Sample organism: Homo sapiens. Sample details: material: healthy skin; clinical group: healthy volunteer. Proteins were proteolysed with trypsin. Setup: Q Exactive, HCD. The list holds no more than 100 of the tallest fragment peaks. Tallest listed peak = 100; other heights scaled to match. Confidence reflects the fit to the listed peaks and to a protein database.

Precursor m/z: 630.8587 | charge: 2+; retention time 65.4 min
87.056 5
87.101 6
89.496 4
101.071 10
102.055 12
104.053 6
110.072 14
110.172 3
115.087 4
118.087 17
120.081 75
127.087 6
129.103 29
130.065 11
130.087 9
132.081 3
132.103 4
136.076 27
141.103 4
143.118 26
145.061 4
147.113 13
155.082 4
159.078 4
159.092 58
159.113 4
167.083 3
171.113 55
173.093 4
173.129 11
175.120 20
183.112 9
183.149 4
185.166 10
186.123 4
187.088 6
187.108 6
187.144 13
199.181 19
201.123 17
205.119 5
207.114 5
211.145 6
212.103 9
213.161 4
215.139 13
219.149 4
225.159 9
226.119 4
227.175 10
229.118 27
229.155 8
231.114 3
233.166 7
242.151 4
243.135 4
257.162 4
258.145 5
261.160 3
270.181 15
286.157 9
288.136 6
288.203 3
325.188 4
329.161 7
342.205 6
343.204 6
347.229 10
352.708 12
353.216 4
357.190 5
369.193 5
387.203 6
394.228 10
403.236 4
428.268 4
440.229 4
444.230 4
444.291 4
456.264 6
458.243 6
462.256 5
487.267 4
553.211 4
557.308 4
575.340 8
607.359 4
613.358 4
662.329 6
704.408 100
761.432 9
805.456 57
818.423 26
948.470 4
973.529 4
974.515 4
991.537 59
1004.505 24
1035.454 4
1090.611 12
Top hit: VAVWTPYGVLR (0.99)
Modifications: none | Formula: C61H93N15O14 | Monoisotopic mass: 1259.7026 Da | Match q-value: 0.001 | Stretches of unproven order: V1-A2, G8-V9
Ion assignments: immonium Y at 136.076; a2 at 143.118; immonium W at 159.092; b2 at 171.113; y1 at 175.120; int(VL-CO) at 185.166; int(VL) at 213.161; b3 at 270.181; int(VW) at 286.157; int(WT) at 288.136; y2 at 288.203; y6^2 at 352.708; int(AVW) at 357.190; int(VWT-H2O) at 369.193; int(VWT) at 387.203; y7-H2O^2 at 394.228; y7^2 at 403.236; a4 at 428.268; y4 at 444.291; b4 at 456.264; int(AVWT) at 458.243; y8-H2O^2 at 487.267; b5 at 557.308; y5 at 607.359; y6 at 704.408; y7 at 805.456; b9 at 973.529; y8-NH3 at 974.515; y8 at 991.537; y9 at 1090.611